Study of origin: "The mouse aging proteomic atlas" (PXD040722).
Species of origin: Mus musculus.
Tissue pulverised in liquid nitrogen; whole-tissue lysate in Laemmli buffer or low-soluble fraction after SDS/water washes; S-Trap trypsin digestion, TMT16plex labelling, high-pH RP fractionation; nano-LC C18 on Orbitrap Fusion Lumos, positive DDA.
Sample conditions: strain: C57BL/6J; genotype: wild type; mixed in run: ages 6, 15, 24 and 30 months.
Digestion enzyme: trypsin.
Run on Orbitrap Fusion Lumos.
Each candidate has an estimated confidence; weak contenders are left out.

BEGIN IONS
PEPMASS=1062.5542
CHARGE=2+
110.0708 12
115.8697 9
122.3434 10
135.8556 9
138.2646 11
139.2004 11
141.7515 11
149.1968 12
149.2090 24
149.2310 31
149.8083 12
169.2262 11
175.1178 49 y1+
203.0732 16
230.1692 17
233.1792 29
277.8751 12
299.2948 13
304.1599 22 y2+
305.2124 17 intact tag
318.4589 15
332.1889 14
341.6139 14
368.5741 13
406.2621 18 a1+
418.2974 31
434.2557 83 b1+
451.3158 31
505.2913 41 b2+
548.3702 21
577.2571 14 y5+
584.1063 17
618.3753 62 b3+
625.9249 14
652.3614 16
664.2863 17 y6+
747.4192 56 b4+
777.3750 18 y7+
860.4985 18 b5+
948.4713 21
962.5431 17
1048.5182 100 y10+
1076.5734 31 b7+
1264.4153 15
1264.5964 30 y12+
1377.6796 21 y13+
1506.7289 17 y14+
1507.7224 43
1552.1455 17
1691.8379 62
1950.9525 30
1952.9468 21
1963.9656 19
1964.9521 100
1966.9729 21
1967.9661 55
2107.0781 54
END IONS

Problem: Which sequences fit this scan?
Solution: [TMTpro]-EALELTDTGLLSGSEER, very strong, 99%